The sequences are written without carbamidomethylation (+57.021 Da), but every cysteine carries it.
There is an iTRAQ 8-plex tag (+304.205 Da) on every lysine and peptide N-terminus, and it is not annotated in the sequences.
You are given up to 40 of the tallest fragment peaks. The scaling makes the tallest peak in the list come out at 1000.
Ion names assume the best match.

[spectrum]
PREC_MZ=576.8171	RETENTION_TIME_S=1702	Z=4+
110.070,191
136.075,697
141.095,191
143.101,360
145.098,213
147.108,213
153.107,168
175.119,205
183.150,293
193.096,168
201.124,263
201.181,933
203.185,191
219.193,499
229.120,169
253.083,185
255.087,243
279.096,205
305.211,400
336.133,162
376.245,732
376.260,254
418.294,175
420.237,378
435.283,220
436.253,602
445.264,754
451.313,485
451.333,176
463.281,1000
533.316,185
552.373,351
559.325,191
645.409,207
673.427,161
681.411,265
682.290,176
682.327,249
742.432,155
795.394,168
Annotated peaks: {"463.281": "b2+", "445.264": "b2-H2O+", "376.245": "b1+", "136.075": "immonium Y", "451.313": "y1+", "305.211": "intact tag", "552.373": "y2+", "681.411": "y3+", "435.283": "a2+", "673.427": "b4+", "742.432": "b5-H2O+"}
Interpretation: ASPLSAGYDLSSAVETK, probability 90%
Chemical formula: C87[13C]14H166N24[15N]2O34
Monoisotopic mass: 2303.2470 Da
Share of listed intensity explained: 41%
Bond coverage: 6 of 16
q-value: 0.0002
Order taken from the database: P3-L4, S5-V14

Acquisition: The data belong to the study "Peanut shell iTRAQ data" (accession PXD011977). The sample is from Arachis hypogaea. Experimental condition: run type: fraction series; material: shell; extract: high-pH reversed-phase peptide fraction; itraq channels: mixed treatment conditions. Digest: trypsin. Measurements were performed with TripleTOF 5600 as the instrument.